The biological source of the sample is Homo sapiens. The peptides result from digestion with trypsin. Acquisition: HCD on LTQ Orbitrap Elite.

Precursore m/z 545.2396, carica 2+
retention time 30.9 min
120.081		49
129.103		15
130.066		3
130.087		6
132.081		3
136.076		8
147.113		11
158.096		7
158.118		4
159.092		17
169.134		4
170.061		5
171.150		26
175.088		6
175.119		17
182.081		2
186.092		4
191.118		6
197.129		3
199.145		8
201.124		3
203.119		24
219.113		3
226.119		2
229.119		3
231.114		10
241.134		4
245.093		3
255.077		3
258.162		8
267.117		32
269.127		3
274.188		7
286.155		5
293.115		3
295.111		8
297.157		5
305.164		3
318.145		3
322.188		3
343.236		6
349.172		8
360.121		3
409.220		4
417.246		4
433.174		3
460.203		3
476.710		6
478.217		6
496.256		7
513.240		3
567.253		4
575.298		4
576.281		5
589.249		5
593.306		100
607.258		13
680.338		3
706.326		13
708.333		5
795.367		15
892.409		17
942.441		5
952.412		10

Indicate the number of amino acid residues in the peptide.
9 residues long.

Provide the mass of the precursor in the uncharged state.
(m/z − 1.00728) × 2 = 1088.465 Da.

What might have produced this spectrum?
1) M[Oxidation]FSDPSSFR, 0.99

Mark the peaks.
175.119: y1; 322.188: y2; 409.220: y3; 496.256: y4; 593.306: y5; 297.157: y5++; 708.333: y6; 795.367: y7; 942.441: y8; 295.111: b2; 305.164: y2-NH3; 575.298: y5-H2O; 576.281: y5-NH3; 231.114: b2-CH4SO; 318.145: b3-CH4SO; 433.174: b4-CH4SO; 267.117: a2; 513.240: precursor-CH4SO++; 120.081: F immonium

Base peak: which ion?
m/z 593.306: y5, the last 5 residues (PSSFR), charge 1+.

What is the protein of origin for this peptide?
Zinc finger protein 668 (ZNF668, Q96K58), residues 288 to 296.